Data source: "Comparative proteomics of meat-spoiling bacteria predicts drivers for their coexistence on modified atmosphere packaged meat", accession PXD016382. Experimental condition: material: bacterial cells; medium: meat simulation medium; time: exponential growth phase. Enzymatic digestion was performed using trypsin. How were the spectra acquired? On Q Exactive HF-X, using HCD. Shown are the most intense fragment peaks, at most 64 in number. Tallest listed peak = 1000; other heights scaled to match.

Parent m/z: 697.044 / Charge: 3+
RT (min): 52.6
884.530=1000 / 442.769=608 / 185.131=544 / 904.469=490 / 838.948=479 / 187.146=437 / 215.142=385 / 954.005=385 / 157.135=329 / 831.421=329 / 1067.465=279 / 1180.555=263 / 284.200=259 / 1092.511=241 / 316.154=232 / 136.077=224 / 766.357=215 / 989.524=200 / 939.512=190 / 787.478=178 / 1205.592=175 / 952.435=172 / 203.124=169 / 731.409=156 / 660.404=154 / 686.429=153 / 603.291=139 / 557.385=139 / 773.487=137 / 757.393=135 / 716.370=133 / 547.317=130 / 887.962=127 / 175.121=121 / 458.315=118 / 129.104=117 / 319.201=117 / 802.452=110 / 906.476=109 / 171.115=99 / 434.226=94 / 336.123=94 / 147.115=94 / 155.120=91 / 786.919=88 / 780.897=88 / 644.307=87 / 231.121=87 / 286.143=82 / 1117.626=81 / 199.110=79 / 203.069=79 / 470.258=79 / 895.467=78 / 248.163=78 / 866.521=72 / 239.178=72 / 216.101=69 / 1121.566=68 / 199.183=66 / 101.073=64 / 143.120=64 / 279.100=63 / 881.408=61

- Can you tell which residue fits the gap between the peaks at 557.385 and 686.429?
  The gap amounts to 129.044; the matching residue is glutamate (E) at residue mass 129.043.

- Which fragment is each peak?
  y(1) +R = 175.121, y(4) +ALV = 458.315, y(5) +V = 557.385, y(6) +E = 686.429, y(7) +T = 787.478, y(8) +P = 884.530, y(8)++ = 442.769, b(6) = 644.307, b(7) +I = 757.393, b(10) +YDG = 1092.511, b(11) +L = 1205.592, y(8)-H2O = 866.521, internal-VAL = 284.200, internal-DGL = 286.143, internal-YDG = 336.123, imm Q = 101.073, imm Y = 136.077

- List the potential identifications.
  KNDGQTIYDGLPTEVALVR (high)
Likely also present: TLLDWYNQEGR/2 at m/z 697.85, with b(2) = 215.142, y(5) = 603.291, y(6) = 766.357, y(7) = 952.435, y(8) = 1067.465, y(9) = 1180.555